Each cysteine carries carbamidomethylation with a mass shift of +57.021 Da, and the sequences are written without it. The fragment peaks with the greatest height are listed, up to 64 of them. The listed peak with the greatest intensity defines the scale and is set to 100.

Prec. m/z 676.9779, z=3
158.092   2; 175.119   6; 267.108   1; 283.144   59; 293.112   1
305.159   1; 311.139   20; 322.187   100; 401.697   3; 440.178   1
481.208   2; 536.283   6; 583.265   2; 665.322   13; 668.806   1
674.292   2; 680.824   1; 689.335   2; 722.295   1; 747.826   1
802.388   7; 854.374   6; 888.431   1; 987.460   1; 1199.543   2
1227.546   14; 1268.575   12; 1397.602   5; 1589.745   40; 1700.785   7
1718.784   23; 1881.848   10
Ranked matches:
1. FYEPDRYAGQHEVDFR: 99%
Modifications: none; Molecular formula: C92H125N25O28; Calculated mass: 2027.9126 Da; Error: -0.4 ppm; Explained intensity: 93%; Bond coverage: 10 of 15; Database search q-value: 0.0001; Protein: Putative cysteine synthase (cysM1, A0A060HR66); Protein's organism: Nitrososphaera viennensis; Neutral mass: 2027.912 Da; Residues the ladder does not order: P4-D5, R6-A8, G9-Q10, V13-D14
Fragment ions: y1-NH3+ (158.092), y1+ (175.119), int HE (267.108), a2+ (283.144), int YE (293.112), y2-NH3+ (305.159), b2+ (311.139), y2+ (322.187), y6++ (401.697), b3+ (440.178), int HEVD (481.208), y4+ (536.283), y5+ (665.322), b11-NH3++ (674.292), y11-NH3++ (680.824), y11++ (689.335), y6+ (802.388), b14++ (854.374), y8+ (987.460), a10+ (1199.543), b10+ (1227.546), y13+ (1589.745), y14-H2O+ (1700.785), y14+ (1718.784), y15+ (1881.848)

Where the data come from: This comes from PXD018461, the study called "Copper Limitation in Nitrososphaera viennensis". Origin (species): Nitrososphaera viennensis EN76. Protease used: trypsin. Recorded on Q Exactive Plus. Where isotope peaks gave a fragment's charge, it was converted to its singly charged m/z.